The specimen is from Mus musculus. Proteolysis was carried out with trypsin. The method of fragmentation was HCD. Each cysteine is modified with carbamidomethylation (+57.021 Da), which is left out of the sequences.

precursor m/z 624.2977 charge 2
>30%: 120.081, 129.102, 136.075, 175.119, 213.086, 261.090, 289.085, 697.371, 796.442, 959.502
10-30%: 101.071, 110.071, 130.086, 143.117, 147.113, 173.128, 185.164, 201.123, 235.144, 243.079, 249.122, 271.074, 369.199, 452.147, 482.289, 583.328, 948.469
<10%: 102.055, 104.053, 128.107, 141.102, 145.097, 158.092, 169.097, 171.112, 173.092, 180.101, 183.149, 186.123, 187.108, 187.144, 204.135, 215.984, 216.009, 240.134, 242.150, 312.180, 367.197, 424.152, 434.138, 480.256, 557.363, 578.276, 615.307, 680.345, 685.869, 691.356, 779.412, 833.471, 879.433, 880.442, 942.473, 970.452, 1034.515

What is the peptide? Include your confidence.
- [Delta:H(2)C(2)]-DM[Oxidation]YVNTIGHR [probable, 85%]

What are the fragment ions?
b2 (289.085), a2 (261.090), y6 (697.371), y7 (796.442), imm(Y) (136.075), y1 (175.119), y8 (959.502), imm(H) (110.071), y3 (369.199), b3 (452.147), y5 (583.328), b2-H2O (271.074), IG-CO internal (143.117), y6-NH3 (680.345), y7-NH3 (779.412), a3 (424.152), IG internal (171.112), imm(M) (104.053), b3-H2O (434.138), y2 (312.180), y8++ (480.256), y8-NH3 (942.473), y1-NH3 (158.092)